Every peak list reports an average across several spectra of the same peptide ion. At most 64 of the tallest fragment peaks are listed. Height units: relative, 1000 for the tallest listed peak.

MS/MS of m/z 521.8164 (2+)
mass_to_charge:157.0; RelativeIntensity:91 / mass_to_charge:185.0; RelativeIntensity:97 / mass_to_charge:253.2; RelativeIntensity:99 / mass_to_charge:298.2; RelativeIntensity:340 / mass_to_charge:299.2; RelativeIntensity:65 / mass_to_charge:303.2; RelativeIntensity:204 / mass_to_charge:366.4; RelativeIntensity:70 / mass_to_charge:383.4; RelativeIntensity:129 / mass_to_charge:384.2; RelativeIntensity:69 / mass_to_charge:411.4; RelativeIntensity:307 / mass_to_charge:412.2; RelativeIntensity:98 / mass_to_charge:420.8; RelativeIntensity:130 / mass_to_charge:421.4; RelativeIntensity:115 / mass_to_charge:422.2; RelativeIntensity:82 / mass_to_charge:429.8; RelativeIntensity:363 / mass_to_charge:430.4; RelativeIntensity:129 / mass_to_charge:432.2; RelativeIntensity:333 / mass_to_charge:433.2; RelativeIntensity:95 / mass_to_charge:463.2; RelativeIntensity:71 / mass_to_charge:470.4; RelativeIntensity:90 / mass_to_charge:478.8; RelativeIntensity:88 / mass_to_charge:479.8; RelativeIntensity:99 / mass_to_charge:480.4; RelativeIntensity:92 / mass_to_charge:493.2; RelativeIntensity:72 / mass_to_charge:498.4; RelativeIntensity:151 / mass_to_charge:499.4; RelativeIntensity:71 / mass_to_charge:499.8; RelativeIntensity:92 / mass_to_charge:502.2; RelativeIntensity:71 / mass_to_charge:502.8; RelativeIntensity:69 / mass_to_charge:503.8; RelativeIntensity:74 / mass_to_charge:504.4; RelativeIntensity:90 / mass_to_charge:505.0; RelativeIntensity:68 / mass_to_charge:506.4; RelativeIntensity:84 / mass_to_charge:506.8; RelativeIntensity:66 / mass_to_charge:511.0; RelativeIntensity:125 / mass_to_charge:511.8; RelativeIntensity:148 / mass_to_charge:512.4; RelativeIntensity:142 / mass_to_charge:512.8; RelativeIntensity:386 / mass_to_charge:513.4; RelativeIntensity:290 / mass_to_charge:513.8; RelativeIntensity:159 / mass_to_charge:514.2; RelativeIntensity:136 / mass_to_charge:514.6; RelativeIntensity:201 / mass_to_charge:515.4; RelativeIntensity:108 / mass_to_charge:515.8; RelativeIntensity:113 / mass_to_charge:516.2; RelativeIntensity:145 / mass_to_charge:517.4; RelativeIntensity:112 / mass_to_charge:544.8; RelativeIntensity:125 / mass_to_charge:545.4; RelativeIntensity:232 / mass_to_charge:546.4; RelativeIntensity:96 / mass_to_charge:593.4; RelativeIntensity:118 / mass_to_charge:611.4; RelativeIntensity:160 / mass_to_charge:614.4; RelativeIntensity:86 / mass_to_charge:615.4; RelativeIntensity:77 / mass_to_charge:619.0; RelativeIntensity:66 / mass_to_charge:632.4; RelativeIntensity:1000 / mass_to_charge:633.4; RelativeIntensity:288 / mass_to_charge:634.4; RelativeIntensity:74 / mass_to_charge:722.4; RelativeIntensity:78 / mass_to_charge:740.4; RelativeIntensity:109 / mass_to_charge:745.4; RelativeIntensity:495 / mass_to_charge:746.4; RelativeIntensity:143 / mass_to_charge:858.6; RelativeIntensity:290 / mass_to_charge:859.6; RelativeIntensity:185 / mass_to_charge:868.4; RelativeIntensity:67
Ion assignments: 303.2 y2; 432.2 y3; 545.4 y4; 632.4 y5; 745.4 y6; 858.6 y7; 429.8 y7++; 185.0 b2; 298.2 b3; 411.4 b4; 498.4 b5; 611.4 b6; 740.4 b7; 868.4 b8; 614.4 y5-H2O; 480.4 b5-H2O; 593.4 b6-H2O; 722.4 b7-H2O; 157.0 a2 or y1-H2O; 512.8 precursor-H2O++; 412.2 b4 13C; 433.2 y3 13C; 546.4 y4 13C; 633.4 y5 13C; 746.4 y6 13C; 859.6 y7 13C
Possible peptides:
1. AILLSLEQR: 0.99
PTMs: none | Calculated monoisotopic mass: 1041.6182 Da | Order not fixed by the main ion series: A1-I2

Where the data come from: The analysed material came from Danio rerio. Tandem mass spectra were obtained by CID. Fragment m/z values are accurate only to about 0.5.